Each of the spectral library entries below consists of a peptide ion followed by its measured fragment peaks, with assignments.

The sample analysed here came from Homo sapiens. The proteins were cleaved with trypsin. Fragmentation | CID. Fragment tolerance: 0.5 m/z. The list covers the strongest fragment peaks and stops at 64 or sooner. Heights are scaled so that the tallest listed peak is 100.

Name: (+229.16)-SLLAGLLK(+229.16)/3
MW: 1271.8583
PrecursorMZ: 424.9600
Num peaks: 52
175.0 1
177.1 2
199.1 1
230.3 1
232.1 1
233.2 1
245.3 12 y2++
257.9 1
287.2 1
301.8 2 y3++
307.8 2 b4++
321.4 1
322.1 1
322.8 1
330.4 8 y4++
336.4 7 b5++
356.7 1
362.4 1
365.2 1
366.0 2 y5++
375.2 3
376.3 96 y1+
377.3 15 y1+ iso1
378.1 2
379.1 4
383.9 1
392.0 1
392.9 96 b6++
394.2 1
407.2 3
410.2 1
416.0 6
418.9 4
449.4 100 b7++
450.5 1
457.7 1
471.3 2
489.3 51 y2+
490.4 9 y2+ iso1
527.4 1
543.4 2
549.3 1
602.5 2
614.3 6 b4+
615.5 2 b4+ iso1
671.3 24 b5+
672.2 7 b5+ iso1
673.3 1
690.4 1
691.4 4
784.4 26 b6+
785.4 13 b6+ iso1
Confidence in the match: fairly high

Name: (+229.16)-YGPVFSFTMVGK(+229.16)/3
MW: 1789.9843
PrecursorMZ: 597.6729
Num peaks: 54
332.3 2
376.3 15 y1+
415.2 1
432.3 4
433.3 63 y2+
434.4 7 y2+ iso1
475.2 3
491.1 1
505.4 5 b7-H2O++
514.4 3
531.7 2
532.4 26 y3+
533.3 5 y3+ iso1
540.8 1
548.1 1
550.9 1
555.9 18 b8-H2O++
564.2 2
565.1 21 b8++ or y8-NH3++
577.4 1
580.2 1
581.2 6
582.1 1
583.0 1
585.0 1
586.0 3
587.0 1
588.3 3
589.0 2
591.7 6 precursor-H2O+++
620.5 1
621.4 59 b9-H2O++
630.5 22 b9++
646.4 2
649.8 2
650.7 1
658.8 1
663.3 4 y4+
670.8 2 b10-H2O++
679.2 2
680.0 100 b10++
681.4 1
699.5 1
708.5 22 b11++
713.3 1
732.5 1
793.3 3 b5+
817.8 1
820.4 1
880.2 2
1027.6 1 b7+
1110.5 1
1111.1 1
1128.5 2
Confidence in the match: high